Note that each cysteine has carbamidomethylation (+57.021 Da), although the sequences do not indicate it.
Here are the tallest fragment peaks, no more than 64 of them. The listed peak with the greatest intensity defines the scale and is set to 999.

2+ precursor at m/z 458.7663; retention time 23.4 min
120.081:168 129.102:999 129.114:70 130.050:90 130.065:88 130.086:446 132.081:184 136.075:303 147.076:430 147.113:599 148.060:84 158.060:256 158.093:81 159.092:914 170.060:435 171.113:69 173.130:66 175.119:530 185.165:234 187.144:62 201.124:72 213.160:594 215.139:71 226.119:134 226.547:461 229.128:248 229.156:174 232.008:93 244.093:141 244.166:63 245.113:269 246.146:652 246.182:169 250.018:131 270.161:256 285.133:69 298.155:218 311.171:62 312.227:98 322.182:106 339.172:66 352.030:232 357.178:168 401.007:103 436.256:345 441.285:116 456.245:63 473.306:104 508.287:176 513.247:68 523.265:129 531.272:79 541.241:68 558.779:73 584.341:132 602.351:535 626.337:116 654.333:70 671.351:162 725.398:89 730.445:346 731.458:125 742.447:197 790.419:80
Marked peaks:
129.10 y1-18
130.09 y1-17
147.11 y1
159.09 imm W
229.16 y2-17
246.18 y2
298.16 b2-17
357.18 internal ENI
456.25 internal ENIV
473.31 y4
541.24 b4-17
584.34 y5-18
602.35 y5
671.35 b5
730.45 y6
Top candidate: WKENIVK (prob. 99%)
Modified residues: none | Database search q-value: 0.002 | From protein: Spermidine/putrescine ABC transporter substrate-binding protein (CBS1_06005, A0AAE5XCF3)

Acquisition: Taxonomy: Fervidobacterium changbaicum. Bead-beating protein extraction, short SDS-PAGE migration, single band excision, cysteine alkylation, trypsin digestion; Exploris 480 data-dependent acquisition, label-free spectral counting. Conditions of this sample: strain: CBS-1; genome: CP026721. Protease used: trypsin. The data come from Orbitrap Exploris 480.